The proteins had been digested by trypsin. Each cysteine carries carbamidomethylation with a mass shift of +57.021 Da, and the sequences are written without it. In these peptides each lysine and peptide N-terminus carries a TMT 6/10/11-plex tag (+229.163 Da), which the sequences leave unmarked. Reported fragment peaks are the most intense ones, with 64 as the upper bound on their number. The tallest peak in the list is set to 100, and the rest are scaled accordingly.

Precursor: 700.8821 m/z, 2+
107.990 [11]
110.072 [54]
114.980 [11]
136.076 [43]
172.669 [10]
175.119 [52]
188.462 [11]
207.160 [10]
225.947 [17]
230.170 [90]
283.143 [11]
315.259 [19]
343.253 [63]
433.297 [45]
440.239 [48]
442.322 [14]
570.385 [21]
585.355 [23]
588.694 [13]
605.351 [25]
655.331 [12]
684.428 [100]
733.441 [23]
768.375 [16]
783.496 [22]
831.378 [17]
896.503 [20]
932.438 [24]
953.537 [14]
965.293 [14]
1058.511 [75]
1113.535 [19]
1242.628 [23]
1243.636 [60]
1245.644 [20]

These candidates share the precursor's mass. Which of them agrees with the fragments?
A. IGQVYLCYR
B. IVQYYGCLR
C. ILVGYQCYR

B (IVQYYGCLR). The matched b and y ions number 3 for A, 9 for B and 3 for C.

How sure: high
Fragment assignments: 136.08 is Y immonium, 175.12 is y1, 230.17 is whole tag, 315.26 is a1, 343.25 is b1, 442.32 is b2, 570.39 is b3, 733.44 is b4, 831.38 is y6, 896.50 is b5, 953.54 is b6, 1058.51 is y8